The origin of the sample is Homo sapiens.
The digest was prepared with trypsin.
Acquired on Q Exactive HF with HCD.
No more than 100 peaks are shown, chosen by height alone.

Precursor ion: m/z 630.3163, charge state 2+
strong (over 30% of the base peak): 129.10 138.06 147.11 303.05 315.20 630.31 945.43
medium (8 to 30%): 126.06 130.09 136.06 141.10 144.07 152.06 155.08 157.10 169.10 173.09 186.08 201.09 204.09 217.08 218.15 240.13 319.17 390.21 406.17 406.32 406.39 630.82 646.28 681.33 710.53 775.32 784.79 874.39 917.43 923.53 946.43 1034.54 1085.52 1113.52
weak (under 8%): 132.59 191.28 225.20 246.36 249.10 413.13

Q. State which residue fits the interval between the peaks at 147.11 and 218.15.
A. The observed gap, 71.04, agrees with the residue mass of alanine (A), 71.04.

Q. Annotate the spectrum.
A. y1 (147.11), y2 (218.15), y3 (315.20), b2 (217.08), b6 (646.28), b7 (775.32), b8 (874.39), b9 (945.43), b11 (1113.52), y1-H2O (129.10), y1-NH3 (130.09), a9 (917.43), a11 (1085.52), p^2 (630.31), int APA (240.13), p^2 M+1 (630.82), b9 M+1 (946.43)

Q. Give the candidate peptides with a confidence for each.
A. SESRADEVAPAK
ID confidence: firm